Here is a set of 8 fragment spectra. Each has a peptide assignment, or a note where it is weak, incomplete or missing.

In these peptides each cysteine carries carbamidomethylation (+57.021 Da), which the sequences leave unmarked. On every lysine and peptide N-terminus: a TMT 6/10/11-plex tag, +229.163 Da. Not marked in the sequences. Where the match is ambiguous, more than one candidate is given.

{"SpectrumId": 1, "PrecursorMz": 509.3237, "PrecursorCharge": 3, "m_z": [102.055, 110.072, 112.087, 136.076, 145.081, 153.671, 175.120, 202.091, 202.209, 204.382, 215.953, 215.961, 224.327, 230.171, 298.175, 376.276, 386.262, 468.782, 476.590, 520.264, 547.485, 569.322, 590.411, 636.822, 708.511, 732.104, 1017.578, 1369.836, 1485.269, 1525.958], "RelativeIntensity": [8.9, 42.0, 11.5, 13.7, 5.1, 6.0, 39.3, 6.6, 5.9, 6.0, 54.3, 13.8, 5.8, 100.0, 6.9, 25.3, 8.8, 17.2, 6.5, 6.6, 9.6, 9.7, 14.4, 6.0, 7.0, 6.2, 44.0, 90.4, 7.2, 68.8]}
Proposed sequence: no reliable match

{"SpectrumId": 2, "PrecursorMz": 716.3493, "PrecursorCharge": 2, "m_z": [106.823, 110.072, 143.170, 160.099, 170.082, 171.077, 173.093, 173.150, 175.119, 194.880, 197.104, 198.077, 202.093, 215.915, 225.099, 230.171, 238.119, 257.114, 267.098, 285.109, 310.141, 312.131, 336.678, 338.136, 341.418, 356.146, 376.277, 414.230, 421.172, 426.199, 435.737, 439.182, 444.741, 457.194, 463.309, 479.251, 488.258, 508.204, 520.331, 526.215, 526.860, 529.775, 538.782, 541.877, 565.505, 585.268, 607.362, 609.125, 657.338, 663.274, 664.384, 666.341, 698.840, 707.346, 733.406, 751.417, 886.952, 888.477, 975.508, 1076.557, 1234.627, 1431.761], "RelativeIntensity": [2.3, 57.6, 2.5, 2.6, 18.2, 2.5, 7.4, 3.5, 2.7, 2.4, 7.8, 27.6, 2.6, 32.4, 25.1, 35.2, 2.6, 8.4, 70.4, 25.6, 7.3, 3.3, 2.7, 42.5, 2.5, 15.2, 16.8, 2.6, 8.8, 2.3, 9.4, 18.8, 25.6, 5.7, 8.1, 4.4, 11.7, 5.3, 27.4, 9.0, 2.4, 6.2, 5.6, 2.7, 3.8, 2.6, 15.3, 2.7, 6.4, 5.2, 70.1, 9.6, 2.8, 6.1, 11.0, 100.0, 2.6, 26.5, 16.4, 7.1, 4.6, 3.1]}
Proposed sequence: no reliable match

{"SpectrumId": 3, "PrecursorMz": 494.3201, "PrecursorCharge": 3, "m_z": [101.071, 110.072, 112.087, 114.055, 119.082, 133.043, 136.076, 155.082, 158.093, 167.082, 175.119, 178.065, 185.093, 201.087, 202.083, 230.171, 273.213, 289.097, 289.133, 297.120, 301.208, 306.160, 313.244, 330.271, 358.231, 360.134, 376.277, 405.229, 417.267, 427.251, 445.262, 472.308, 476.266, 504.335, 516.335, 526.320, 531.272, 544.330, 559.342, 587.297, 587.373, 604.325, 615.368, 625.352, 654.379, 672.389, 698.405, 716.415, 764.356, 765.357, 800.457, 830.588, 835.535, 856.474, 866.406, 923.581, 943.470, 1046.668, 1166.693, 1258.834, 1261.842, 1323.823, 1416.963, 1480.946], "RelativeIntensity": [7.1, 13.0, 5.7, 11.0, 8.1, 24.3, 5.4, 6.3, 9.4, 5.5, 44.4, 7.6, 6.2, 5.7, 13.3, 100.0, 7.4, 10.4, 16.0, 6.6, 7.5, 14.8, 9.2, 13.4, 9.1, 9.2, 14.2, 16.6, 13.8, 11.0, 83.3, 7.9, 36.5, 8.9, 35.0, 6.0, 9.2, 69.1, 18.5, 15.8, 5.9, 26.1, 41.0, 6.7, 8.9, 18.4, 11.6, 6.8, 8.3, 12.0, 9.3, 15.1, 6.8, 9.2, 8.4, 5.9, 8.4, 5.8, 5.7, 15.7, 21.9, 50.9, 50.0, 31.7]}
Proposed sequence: no reliable match

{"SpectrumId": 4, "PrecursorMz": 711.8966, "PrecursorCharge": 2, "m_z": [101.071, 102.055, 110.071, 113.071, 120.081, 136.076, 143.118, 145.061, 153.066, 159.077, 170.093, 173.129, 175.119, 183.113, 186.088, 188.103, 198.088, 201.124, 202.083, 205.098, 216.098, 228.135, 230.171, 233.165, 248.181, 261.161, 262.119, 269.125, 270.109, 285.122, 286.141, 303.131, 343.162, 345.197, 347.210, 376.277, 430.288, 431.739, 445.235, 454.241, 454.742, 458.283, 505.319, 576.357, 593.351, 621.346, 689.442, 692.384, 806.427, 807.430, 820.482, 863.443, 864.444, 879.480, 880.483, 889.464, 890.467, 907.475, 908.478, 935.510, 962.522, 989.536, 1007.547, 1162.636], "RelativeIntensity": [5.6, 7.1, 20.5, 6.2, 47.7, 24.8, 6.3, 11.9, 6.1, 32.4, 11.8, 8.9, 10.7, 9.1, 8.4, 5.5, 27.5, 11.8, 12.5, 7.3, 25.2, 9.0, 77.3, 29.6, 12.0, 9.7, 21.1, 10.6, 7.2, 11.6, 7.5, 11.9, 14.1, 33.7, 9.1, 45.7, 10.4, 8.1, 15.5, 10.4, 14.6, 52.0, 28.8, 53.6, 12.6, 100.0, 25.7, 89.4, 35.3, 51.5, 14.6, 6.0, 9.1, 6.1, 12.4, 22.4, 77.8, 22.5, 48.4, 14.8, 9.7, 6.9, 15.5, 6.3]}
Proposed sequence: no reliable match

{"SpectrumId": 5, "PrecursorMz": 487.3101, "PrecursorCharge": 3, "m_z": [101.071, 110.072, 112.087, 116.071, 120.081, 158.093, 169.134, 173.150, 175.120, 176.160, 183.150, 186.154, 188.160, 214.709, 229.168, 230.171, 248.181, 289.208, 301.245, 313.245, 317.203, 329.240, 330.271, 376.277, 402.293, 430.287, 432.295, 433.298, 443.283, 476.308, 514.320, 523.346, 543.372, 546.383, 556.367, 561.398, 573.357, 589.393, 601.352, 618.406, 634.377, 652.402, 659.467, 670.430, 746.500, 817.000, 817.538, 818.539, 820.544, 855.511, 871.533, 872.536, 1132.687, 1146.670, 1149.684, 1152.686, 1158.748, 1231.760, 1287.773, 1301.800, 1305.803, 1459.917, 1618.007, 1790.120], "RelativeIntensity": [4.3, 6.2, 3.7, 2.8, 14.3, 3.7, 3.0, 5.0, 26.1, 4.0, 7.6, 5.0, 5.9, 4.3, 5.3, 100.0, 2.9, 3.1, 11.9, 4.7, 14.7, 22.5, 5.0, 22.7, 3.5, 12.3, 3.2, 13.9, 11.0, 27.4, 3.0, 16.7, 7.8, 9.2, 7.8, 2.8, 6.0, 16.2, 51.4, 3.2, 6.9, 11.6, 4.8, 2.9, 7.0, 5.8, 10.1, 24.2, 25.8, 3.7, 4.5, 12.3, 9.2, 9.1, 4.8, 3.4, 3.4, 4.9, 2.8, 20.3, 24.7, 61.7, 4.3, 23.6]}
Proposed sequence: VFLPNKQR
Confidence: 50%
Labelled peaks:
- 230.171: whole tag
- 1459.917: parent
- 476.308: b2
- 175.120: y1
- 329.240: b1
- 589.393: b3
- 120.081: imm F
- 301.245: a1
- 871.533: y5
- 101.071: imm Q
- 158.093: y1-17
- 112.087: imm R-17
- 561.398: a3

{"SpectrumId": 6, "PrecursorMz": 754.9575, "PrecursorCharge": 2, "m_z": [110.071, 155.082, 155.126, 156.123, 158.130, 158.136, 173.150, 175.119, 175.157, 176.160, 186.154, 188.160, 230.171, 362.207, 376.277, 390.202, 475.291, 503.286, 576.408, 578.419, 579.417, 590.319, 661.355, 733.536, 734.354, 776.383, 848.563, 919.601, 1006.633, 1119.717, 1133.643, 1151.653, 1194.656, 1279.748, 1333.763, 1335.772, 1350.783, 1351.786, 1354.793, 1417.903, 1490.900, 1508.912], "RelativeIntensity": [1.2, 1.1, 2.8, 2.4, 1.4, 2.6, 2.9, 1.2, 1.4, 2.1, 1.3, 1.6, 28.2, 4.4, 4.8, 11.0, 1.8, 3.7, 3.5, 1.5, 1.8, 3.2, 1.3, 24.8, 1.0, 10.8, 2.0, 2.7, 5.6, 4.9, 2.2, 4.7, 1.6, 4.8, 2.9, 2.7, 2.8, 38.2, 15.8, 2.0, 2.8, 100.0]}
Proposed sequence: TQMDAKK
Confidence: 35%
Alternative assignments: AAAM(+15.99)GEKK, 10%
The fragments do not clearly separate these candidates.
Labelled peaks for the first candidate:
- 1508.912: parent
- 230.171: whole tag
- 733.536: y2
- 776.383: b5
- 376.277: y1
- 590.319: b3
- 919.601: y4
- 1133.643: b6

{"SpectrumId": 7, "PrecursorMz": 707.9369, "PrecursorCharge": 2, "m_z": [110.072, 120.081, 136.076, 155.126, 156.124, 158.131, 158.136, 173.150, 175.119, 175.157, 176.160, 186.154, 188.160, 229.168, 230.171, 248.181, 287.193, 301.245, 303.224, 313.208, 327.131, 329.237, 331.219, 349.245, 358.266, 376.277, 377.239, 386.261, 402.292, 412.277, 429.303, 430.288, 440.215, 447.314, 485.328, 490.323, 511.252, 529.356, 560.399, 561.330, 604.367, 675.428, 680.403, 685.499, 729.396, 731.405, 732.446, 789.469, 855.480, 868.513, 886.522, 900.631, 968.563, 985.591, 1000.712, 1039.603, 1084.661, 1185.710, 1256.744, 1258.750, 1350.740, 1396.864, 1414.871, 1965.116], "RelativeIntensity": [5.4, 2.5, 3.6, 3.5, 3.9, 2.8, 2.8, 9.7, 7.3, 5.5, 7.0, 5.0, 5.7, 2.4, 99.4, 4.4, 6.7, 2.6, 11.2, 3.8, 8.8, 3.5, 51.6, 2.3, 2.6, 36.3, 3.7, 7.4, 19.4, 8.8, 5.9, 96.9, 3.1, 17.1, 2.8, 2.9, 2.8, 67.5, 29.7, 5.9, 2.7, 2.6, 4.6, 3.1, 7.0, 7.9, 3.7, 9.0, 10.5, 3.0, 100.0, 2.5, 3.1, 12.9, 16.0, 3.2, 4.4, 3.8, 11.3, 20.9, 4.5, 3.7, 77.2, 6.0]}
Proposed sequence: unassigned

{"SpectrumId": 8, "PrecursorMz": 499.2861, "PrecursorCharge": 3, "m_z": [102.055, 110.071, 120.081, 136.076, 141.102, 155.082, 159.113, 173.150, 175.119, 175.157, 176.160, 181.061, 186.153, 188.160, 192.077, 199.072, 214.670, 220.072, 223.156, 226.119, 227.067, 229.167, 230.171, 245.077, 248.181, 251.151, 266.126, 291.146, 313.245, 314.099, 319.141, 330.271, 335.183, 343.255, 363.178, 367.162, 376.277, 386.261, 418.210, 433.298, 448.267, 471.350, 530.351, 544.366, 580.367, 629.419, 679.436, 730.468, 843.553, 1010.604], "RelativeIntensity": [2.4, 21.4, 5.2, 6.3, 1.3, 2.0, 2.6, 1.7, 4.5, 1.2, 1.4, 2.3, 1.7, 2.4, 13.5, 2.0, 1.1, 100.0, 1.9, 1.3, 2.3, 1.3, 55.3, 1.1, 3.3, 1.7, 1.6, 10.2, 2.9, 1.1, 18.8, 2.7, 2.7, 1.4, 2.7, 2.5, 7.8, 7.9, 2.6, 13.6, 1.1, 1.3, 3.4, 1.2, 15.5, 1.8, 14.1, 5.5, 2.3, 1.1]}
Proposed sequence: not identified

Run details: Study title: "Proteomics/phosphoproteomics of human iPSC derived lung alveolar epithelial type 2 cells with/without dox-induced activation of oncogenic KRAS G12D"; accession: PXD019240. This one is from Homo sapiens. Enzyme used for proteolysis: trypsin. Instrument of acquisition: Q Exactive HF-X. The software merged each recognised isotope cluster into one peak at charge 1.